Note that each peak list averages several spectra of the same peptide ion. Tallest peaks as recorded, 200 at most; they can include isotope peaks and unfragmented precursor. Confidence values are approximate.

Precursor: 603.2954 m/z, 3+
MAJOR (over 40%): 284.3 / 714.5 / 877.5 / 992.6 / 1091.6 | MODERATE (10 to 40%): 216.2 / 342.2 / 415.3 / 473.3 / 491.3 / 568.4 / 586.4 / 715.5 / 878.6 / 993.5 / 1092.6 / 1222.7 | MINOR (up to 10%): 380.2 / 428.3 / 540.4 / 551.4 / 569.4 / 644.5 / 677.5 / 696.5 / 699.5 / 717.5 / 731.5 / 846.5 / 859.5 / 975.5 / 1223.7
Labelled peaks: {"284.3": "y2 +HK", "714.5": "y6", "877.5": "y7 +Y", "992.6": "y8 +D", "1091.6": "y9 +V", "1222.7": "y10 +M", "586.4": "b6", "717.5": "b7 +M", "380.2": "y3-NH3", "696.5": "y6-H2O", "859.5": "y7-H2O", "975.5": "y8-NH3", "568.4": "b6-H2O", "699.5": "b7-H2O", "715.5": "y6 13C", "878.6": "y7 13C", "993.5": "y8 13C", "1092.6": "y9 13C", "1223.7": "y10 13C"}
Candidates:
* LLSGTNMVDYAMDIHK: 90%
Mods: none
Monoisotopic mass: 1806.8644 Da
Bond coverage: 6 of 15

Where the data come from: The sample comes from Zea mays. Precursors were fragmented using HCD. Fragment tolerance: 0.5 m/z.